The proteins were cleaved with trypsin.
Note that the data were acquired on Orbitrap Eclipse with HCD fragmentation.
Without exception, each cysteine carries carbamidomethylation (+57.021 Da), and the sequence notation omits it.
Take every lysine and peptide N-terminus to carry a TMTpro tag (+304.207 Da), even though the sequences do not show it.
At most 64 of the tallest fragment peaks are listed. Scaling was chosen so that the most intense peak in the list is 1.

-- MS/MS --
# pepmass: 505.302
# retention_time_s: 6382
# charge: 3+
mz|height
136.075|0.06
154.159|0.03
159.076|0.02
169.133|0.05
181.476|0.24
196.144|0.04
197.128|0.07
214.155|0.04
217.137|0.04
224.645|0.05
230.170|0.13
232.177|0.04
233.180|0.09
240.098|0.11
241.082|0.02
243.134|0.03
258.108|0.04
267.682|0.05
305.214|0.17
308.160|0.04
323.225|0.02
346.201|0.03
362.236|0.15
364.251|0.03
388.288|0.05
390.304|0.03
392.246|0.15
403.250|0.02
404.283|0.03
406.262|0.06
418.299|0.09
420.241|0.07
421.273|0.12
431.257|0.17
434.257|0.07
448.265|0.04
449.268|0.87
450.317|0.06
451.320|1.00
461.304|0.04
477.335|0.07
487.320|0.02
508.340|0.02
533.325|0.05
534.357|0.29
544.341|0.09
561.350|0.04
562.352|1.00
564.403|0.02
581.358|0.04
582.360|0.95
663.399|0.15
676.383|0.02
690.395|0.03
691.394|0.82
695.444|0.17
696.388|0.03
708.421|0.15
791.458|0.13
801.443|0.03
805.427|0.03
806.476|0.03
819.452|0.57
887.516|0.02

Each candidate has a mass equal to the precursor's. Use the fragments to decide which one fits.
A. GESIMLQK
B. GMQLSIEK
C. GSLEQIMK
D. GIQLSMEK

C. Match counts for b and y ions: 3 for A, 2 for B, 8 for C and 2 for D.

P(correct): 0.99
Fragment annotation: {"b3": 562.352, "y1": 451.320, "y2": 582.360, "b2": 449.268, "b4": 691.394, "b5": 819.452, "a3": 534.357, "b2-H2O": 431.257, "y3": 695.444, "whole tag": 305.214, "b1": 362.236, "a4": 663.399, "a5": 791.458, "a2": 421.273, "internal-EQ-H2O": 240.098, "b3-H2O": 544.341, "internal-EQ": 258.108, "y4-NH3": 806.476, "b5-H2O": 801.443, "internal-LE": 243.134}